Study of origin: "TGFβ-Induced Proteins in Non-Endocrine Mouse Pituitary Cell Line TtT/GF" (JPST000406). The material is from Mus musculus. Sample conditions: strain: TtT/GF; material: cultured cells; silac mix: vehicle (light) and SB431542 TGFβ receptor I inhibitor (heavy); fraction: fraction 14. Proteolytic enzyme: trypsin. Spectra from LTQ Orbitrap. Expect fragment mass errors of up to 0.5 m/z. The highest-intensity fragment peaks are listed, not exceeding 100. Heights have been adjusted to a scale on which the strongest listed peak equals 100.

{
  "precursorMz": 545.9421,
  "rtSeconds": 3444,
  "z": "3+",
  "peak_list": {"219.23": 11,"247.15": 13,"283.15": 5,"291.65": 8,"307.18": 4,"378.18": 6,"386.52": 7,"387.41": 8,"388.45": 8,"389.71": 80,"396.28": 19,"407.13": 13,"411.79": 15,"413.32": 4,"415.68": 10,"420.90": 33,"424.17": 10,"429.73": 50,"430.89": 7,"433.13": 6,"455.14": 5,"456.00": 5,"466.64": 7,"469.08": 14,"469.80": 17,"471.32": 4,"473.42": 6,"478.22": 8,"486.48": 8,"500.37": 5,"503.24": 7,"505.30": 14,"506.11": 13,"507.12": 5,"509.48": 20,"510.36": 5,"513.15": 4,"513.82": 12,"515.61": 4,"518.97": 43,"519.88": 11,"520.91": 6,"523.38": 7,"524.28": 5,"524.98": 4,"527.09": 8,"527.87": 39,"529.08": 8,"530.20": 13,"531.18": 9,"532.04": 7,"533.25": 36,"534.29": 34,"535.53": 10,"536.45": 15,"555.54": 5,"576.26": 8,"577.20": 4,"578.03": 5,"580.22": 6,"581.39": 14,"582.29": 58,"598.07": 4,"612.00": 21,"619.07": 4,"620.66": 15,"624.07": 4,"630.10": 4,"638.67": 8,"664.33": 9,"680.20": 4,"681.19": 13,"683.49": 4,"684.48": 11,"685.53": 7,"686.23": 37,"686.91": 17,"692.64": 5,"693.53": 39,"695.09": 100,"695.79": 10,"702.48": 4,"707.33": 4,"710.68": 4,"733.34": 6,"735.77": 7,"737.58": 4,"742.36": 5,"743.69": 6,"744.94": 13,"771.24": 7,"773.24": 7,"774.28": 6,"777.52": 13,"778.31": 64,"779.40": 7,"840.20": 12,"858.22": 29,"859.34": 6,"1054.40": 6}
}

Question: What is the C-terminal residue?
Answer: K (lysine).

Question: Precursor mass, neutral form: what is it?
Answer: 1634.804 Da, from (m/z − 1.00728) × 3.

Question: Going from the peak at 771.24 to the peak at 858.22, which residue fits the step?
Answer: The distance between the peaks is 86.98, which fits the residue mass of serine (S), 87.03.

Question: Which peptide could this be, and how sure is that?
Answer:
#1 FVIHC(cam)NSPVWGADK(+6): near certain

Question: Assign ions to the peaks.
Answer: {"b(2)+": 247.15, "y(5)++": 291.65, "y(7)++": 389.71, "y(4)+": 396.28, "b(7)++": 429.73, "b(8)-H2O++ or a(4)+": 469.08, "b(8)++": 478.22, "b(9)++": 527.87, "y(5)+": 582.29, "b(10)++": 620.66, "y(11)++": 638.67, "y(6)-NH3+": 664.33, "y(6)+": 681.19, "y(12)++": 695.09, "b(13)++": 742.36, "y(13)++": 744.94, "b(6)+": 771.24, "y(7)+": 778.31, "y(7)+ isotope": 779.40, "b(7)+": 858.22, "b(7)+ isotope": 859.34, "b(9)+": 1054.40}